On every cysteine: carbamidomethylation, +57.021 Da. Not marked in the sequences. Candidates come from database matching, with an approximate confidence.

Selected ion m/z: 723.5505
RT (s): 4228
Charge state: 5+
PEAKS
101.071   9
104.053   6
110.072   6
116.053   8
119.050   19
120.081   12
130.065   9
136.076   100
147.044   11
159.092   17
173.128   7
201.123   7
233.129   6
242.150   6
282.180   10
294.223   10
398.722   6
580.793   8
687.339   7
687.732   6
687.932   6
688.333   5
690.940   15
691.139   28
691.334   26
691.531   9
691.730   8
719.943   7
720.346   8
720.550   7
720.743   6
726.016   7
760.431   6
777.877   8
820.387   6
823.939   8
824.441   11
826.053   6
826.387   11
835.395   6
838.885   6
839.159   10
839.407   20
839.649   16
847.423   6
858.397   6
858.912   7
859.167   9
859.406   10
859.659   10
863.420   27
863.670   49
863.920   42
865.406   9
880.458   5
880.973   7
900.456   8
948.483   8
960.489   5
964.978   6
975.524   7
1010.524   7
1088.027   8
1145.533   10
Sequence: YPIEHGIITNWDDMEKIWHHSFYNELRVA
Estimated confidence: 0.90
PTMs: none
Molecular formula: C167H237N43O46S
Theoretical neutral mass: 3612.7249 Da
Precursor mass error: -2.4 ppm
Intensity explained: 43%
Cleavages seen: 8 of 28
Neutral mass: 3612.716 Da
Labelled peaks: Y immonium at 136.076 | y28(5+) 13C at 691.139 | y28(5+) 13C2 at 691.334 | b20(3+) at 839.407 | W immonium at 159.092 | y28(5+) at 690.940 | F immonium at 120.081 | y19(3+) 13C at 826.387 | y18(2+) at 1145.533 | y28(5+) 13C3 at 691.531 | y17(2+) at 1088.027 | b13(2+) at 777.877 | b12(2+) at 720.346 | y14(2+) at 900.456 | y16(3+) at 687.339 | prec-H2O(5+) at 719.943 | M immonium at 104.053 | H immonium at 110.072 | y19(3+) at 826.053 | y7-NH3 at 847.423 | a2 at 233.129 | y15(2+) at 964.978

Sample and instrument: The sample was sourced from Homo sapiens. Conditions of this sample: strain: Jurkat; extract: K-GG peptide immunoprecipitation; method: SILAC triple labelling (light/medium/heavy), basic reversed-phase fractionation; fraction: basic reversed-phase fraction 1. Fragmented by HCD.